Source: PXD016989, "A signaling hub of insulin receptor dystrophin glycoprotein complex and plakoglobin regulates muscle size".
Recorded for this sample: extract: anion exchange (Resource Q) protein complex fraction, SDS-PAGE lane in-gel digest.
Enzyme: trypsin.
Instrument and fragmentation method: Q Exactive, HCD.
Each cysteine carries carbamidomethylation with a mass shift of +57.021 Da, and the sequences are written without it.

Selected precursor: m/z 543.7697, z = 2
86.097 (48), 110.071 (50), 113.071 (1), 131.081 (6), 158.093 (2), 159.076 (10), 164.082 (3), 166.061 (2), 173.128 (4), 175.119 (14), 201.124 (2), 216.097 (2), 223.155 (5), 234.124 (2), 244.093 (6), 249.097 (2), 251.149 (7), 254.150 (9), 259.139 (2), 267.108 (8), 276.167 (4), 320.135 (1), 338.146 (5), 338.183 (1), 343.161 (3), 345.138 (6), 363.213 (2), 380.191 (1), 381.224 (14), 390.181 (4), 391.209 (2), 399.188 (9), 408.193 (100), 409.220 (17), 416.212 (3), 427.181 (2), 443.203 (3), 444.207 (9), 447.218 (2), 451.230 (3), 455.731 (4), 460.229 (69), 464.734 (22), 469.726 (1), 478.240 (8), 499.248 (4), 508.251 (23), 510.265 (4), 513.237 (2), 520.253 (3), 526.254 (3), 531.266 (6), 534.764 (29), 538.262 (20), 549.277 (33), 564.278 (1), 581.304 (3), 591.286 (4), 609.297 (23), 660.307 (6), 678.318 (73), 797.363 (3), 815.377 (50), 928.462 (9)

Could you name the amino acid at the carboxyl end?
The residue is arginine (R).

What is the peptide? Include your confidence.
IHSAENPYR
Conf.: highly likely, 90%
Lower-ranked matches: none in contention

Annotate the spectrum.
ion	m/z
y_5	678.318
Imm-H	110.071
Imm-L/I	86.097
y_4	549.277
p-H2O++	534.764
b_5	538.262
b_4	409.220
a_4	381.224
y_1	175.119
b_2	251.149
y_5-H2O	660.307
y_4-H2O	531.266
a_2	223.155
a_5	510.265
b_5-H2O	520.253
b_4-H2O	391.209
y_1-NH3	158.093
b_3	338.183

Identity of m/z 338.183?
Assignment for m/z 338.183: b_3, i.e. the first 3 residues (IHS), charge 1+.

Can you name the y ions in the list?
y1, y4 and y5.

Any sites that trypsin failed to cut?
No missed cleavages.